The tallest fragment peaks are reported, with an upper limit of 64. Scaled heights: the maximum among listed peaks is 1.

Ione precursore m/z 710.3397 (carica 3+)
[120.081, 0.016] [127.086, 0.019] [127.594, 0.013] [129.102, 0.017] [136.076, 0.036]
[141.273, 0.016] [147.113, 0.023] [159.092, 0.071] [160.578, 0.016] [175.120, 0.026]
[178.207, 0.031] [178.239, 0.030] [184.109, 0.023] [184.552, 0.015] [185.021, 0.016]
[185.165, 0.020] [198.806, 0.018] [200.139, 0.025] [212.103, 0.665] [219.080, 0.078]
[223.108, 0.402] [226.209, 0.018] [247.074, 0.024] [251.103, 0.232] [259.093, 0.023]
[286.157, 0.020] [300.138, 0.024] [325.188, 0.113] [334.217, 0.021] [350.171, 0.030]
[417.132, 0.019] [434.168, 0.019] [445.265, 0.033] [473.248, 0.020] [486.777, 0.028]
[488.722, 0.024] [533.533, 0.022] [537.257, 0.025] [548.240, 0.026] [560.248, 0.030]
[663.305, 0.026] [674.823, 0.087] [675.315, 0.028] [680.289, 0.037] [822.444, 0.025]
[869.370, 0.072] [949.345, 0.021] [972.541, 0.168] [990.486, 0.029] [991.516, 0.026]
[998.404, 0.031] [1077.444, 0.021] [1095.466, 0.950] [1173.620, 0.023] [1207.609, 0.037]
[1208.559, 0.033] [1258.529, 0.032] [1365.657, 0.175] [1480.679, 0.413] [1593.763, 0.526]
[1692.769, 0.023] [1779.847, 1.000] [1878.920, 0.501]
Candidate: SYVWLDQYEISQGDNRR
Chance of being right: 99%
Lower-ranked matches: none in contention
PTMs: none
Chemical formula: C93H137N27O31
Calculated mass: 2127.9974 Da
Precursor error: -0.1 ppm
Matched intensity: 54%
Bonds covered: 8 of 16
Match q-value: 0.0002
Stretches of unproven order: S1-Y2, Q7-E9, I10-D14, N15-R16
Ions assigned:
[120.081, 0.016][n/a] [127.086, 0.019][n/a] [127.594, 0.013][n/a] [129.102, 0.017][n/a] [136.076, 0.036][imm. Y]
[141.273, 0.016][n/a] [147.113, 0.023][n/a] [159.092, 0.071][imm. W] [160.578, 0.016][n/a] [175.120, 0.026][y1]
[178.207, 0.031][n/a] [178.239, 0.030][n/a] [184.109, 0.023][n/a] [184.552, 0.015][n/a] [185.021, 0.016][n/a]
[185.165, 0.020][n/a] [198.806, 0.018][n/a] [200.139, 0.025][n/a] [212.103, 0.665][n/a] [219.080, 0.078][n/a]
[223.108, 0.402][a2] [226.209, 0.018][n/a] [247.074, 0.024][n/a] [251.103, 0.232][b2] [259.093, 0.023][n/a]
[286.157, 0.020][int VW] [300.138, 0.024][n/a] [325.188, 0.113][n/a] [334.217, 0.021][n/a] [350.171, 0.030][b3]
[417.132, 0.019][n/a] [434.168, 0.019][n/a] [445.265, 0.033][y3] [473.248, 0.020][y8^2] [486.777, 0.028][n/a]
[488.722, 0.024][n/a] [533.533, 0.022][n/a] [537.257, 0.025][n/a] [548.240, 0.026][n/a] [560.248, 0.030][n/a]
[663.305, 0.026][n/a] [674.823, 0.087][y11-17^2] [675.315, 0.028][n/a] [680.289, 0.037][n/a] [822.444, 0.025][n/a]
[869.370, 0.072][n/a] [949.345, 0.021][n/a] [972.541, 0.168][n/a] [990.486, 0.029][n/a] [991.516, 0.026][n/a]
[998.404, 0.031][n/a] [1077.444, 0.021][n/a] [1095.466, 0.950][n/a] [1173.620, 0.023][n/a] [1207.609, 0.037][n/a]
[1208.559, 0.033][n/a] [1258.529, 0.032][n/a] [1365.657, 0.175][y11] [1480.679, 0.413][y12] [1593.763, 0.526][y13]
[1692.769, 0.023][n/a] [1779.847, 1.000][y14] [1878.920, 0.501][y15]

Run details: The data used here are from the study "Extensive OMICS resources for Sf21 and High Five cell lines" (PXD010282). The study covers Spodoptera frugiperda and Trichoplusia ni. Experimental condition: strain: High Five; material: cells; extract: tryptic peptides, high pH reversed-phase prefractionated; method: MaxQuant Andromeda peak list, HCD FTMS. Digested with trypsin. These are deconvoluted peaks, so an ion of higher charge, the precursor included, can appear at its 1+ m/z.